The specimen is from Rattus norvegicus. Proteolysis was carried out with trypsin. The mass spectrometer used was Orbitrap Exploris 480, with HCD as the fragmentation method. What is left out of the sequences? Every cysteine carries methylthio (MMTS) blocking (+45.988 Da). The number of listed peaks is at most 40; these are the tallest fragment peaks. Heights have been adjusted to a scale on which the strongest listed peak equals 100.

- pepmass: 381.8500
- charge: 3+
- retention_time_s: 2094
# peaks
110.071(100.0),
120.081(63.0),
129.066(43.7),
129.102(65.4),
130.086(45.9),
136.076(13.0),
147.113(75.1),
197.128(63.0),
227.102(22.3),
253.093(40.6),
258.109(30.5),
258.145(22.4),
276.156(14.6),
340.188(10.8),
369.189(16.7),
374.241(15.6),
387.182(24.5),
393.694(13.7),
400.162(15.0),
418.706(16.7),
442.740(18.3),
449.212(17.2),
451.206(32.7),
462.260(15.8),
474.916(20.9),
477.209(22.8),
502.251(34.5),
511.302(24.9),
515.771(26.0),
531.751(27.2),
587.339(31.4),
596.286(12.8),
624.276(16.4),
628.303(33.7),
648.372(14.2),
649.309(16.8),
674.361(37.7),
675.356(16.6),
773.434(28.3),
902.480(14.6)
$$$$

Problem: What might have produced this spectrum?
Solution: ELDHFPEEK (prob. 0.99)

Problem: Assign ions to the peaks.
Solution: 147.113 (y1) | 276.156 (y2) | 502.251 (y4) | 393.694 (y6++) | 451.206 (y7++) | 129.102 (y1-H2O) | 130.086 (y1-NH3) | 258.145 (y2-H2O) | 477.209 (b4-H2O) | 624.276 (b5-H2O) | 227.102 (internal PE) | 253.093 (internal DH) | 400.162 (internal DHF) | 110.071 (imm(H)) | 120.081 (imm(F))

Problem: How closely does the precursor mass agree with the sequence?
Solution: The calculated m/z equals 381.8487; accordingly, the error equals +3.3 ppm.

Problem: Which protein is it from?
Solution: Ferrochelatase (Fech, A0A8I6GEM4), residues 274 to 282; number of other genes with the same peptide: 1.